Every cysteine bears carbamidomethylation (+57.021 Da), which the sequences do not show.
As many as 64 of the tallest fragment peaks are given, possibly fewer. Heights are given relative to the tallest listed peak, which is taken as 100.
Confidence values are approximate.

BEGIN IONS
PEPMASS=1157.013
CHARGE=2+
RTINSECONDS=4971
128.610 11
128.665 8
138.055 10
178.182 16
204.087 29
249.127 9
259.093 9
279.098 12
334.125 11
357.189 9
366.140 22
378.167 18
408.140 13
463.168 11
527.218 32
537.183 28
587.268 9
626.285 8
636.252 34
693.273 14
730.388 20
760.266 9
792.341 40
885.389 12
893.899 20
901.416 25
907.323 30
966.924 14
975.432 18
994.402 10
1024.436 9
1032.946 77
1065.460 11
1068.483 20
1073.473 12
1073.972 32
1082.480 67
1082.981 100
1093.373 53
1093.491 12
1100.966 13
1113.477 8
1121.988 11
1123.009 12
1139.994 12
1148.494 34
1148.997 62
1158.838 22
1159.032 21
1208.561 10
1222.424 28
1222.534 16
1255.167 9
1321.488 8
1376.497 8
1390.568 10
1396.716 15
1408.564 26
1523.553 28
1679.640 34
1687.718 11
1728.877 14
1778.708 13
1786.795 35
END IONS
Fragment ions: 249.127 y2; 357.189 b3; 378.167 DYV internal; 527.218 y4; 626.285 y5; 730.388 b6; 885.389 b15-NH3^2; 893.899 b15^2; 966.924 b16-NH3^2; 975.432 b16^2; 1024.436 b17-NH3^2; 1032.946 b17^2; 1073.473 b18-H2O^2; 1073.972 b18-NH3^2; 1082.480 b18^2; 1082.981 b18^2+i; 1148.494 parent-NH3^2; 1148.997 parent-NH3^2+i; 1208.561 b10; 1687.718 b14; 1786.795 b15
Possible peptides:
1. NNKPLYSFEDNSDYVYDVM | probable, 90%
Formula: C103H145N23O36S; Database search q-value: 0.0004; Specificity: one end was not made by the enzyme; Order taken from the database: N1-K3, P4-Y6, S7-D10, N11-Y14

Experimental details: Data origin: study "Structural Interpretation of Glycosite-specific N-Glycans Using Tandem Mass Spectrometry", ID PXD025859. The study develops StrucGP, an algorithm for interpreting site-specific N-glycan structures on intact glycopeptides from tandem mass spectra. Intact glycopeptides from mouse brain, Drosophila cells and a mixture of four standard glycoproteins were analysed, using different combinations of desalting and enrichment columns and exoglycosidase digestions (sialidase, fucosidase, hexosaminidase, galactosidase) to validate the structure assignments. Sample details: organism: Mus musculus; material: brain; treatment: hexosaminidase. Enzyme used for proteolysis: trypsin. Recorded with HCD fragmentation (instrument: Orbitrap Fusion Lumos).